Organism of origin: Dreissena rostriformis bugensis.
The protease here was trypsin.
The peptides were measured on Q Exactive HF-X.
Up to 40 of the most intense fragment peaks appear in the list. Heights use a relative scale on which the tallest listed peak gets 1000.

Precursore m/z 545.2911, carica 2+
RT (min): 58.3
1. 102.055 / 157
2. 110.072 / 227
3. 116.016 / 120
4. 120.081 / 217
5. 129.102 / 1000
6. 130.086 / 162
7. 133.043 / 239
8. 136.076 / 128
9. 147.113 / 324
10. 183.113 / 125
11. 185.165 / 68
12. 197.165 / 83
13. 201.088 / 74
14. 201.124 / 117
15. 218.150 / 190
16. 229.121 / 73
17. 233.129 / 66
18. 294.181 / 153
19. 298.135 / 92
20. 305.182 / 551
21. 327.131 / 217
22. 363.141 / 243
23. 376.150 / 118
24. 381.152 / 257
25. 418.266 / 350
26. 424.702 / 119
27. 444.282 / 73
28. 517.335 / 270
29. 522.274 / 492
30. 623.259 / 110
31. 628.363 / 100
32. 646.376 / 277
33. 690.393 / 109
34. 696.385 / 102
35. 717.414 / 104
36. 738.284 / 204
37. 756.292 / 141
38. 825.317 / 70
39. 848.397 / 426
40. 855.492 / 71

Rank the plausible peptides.
KLPNDPMFK
ID confidence: very strong

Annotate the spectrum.
y1	147.113
y2	294.181
y4	522.274
y7	848.397
y7++	424.702
y1-H2O	129.102
y1-NH3	130.086
int. PND	327.131
imm. F	120.081

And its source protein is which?
Citrate synthase (DPMN_018783, A0A9D4NHY0, Dreissena polymorpha), residues 368 to 376 (not unique: other genes encoding it, 1).

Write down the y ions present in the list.
y1, y2, y4 and y7.

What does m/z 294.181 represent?
That peak, m/z 294.181, is y2: the last 2 residues (FK), charge 1+.

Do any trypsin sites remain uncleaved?
1 missed, following K1.